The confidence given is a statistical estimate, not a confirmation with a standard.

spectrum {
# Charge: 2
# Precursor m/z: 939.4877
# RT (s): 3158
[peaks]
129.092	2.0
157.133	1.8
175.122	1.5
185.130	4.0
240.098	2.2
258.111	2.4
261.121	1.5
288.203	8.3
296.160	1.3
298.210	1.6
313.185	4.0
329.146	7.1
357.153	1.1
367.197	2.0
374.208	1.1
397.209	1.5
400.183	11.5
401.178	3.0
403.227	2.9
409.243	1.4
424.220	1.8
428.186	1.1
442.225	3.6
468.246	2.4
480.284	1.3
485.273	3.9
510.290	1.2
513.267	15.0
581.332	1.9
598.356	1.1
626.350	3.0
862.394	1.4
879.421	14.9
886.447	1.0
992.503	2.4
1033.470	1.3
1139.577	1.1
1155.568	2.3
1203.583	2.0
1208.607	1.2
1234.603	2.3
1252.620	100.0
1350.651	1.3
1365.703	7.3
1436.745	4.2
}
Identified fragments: [(175.122, "y1 +R"), (288.203, "y2 +L"), (403.227, "y3 +D"), (879.421, "y7"), (992.503, "y8 +I"), (1155.568, "y9 +Y"), (1252.620, "y10 +P"), (1365.703, "y11 +I"), (1436.745, "y12 +A"), (185.130, "b2 +IA"), (442.225, "b4 +EQ"), (513.267, "b5 +A"), (626.350, "b6 +I"), (862.394, "y7-NH3"), (1234.603, "y10-H2O"), (296.160, "b3-H2O"), (424.220, "b4-H2O"), (157.133, "a2"), (485.273, "a5"), (598.356, "a6"), (240.098, "EQ-H2O internal"), (258.111, "EQ internal"), (313.185, "QAI internal"), (329.146, "AEQ internal"), (374.208, "IPY internal"), (400.183, "AEQA internal")]
ID: IAEQAIPYIPTYDDLR, confident, 99%
Modified residues: none; Chemical formula: C86H132N20O27; Theoretical neutral mass: 1876.9571 Da; Error: +2.0 ppm; Backbone bonds with an ion: 10 of 15; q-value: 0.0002; Observed mass: 1876.961 Da

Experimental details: The protease here was trypsin.